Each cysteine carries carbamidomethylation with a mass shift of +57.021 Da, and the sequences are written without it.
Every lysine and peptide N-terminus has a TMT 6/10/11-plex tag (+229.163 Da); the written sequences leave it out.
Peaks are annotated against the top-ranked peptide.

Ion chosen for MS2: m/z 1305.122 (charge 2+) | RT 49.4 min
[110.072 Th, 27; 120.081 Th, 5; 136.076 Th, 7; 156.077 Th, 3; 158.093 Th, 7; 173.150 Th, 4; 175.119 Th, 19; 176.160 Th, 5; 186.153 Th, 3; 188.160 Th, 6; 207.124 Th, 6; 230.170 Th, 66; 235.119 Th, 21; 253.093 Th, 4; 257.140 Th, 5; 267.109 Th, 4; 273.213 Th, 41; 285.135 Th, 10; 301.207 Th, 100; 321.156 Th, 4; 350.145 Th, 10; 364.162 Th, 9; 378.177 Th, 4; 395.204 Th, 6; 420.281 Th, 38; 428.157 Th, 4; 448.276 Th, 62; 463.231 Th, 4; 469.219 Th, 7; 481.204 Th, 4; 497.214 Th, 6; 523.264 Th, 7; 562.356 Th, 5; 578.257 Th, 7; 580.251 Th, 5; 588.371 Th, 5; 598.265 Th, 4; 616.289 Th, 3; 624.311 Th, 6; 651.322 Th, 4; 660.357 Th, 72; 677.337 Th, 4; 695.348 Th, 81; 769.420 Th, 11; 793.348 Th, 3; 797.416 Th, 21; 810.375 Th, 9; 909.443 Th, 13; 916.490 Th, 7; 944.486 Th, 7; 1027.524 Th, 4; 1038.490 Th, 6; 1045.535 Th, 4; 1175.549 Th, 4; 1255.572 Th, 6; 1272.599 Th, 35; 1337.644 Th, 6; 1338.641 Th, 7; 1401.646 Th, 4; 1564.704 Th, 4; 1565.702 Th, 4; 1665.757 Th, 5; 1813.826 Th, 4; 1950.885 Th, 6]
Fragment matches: 175.12 = y1, 395.20 = y3, 523.26 = y4, 624.31 = y5, 695.35 = y6, 810.38 = y7, 909.44 = y8, 1038.49 = y9, 1175.55 = y10, 1272.60 = y11, 1401.65 = y12, 1564.70 = y13, 1665.76 = y14, 301.21 = b1, 448.28 = b2, 660.36 = b4, 797.42 = b5, 944.49 = b6, 1045.54 = b7, 1337.64 = b9, 158.09 = y1-NH3, 321.16 = y2-NH3, 378.18 = y3-NH3, 677.34 = y6-H2O, 793.35 = y7-NH3, 1255.57 = y11-NH3, 1027.52 = b7-H2O, 273.21 = a1, 420.28 = a2, 769.42 = a5, 916.49 = a6, 207.12 = internal PH-CO, 235.12 = internal PH, 253.09 = internal DH, 257.14 = internal HF-CO, 267.11 = internal HE, 285.14 = internal HF, 350.15 = internal PDH, 364.16 = internal EPH, 463.23 = internal PHEV, 481.20 = internal HEVD, 497.21 = internal FPDH, 578.26 = internal PHEVD, 598.27 = internal PDHFT, 110.07 = Imm-H, 120.08 = Imm-F, 136.08 = Imm-Y, 230.17 = intact tag, 1338.64 = b9 isotope, 1565.70 = y13 isotope
Proposed peptide: AFPDHFTYEPHEVDATQGYR
P(correct): 99%
Calculated monoisotopic mass: 2608.2186 Da; Cleavages seen: 17 of 19; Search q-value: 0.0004; Protein match: Glycogen [starch] synthase, muscle (Gys1, Q9Z1E4); Residues: 616-635; Order not fixed by the main ion series: P3-D4, G18-Y19

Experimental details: The sample was taken from Mus musculus. Sample conditions: material: skeletal muscle. Proteins were subjected to digestion with trypsin. MS/MS acquired on Q Exactive HF.